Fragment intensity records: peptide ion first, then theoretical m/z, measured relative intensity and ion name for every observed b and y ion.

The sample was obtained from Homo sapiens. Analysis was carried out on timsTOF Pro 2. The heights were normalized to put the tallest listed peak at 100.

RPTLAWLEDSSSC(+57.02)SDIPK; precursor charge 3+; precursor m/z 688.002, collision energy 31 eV
403.689 71 y7++
419.750 70 b7++
539.330 79 b5
559.309 52 y5
585.301 100 b10++
719.339 48 y6
725.409 61 b6
806.371 52 y7
838.493 39 b7
893.403 63 y8
967.536 58 b8
980.435 79 y9
1082.563 44 b9
1095.462 63 y10
1224.505 28 y11
1256.627 36 b11

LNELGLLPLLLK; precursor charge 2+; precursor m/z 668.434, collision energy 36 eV
260.197 54 y2
357.177 61 b3
373.281 46 y3
486.365 40 y4
527.282 70 b5
583.418 32 y5
696.502 38 y6
809.586 26 y7
866.607 100 y8
979.691 26 y9
1108.734 36 y10

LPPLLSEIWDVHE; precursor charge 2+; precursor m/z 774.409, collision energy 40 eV
285.119 100 y2
384.188 34 y3
421.281 45 b4
534.365 40 b5
685.294 40 y5
750.440 29 b7
927.421 68 y7
1014.453 45 y8
1127.537 39 y9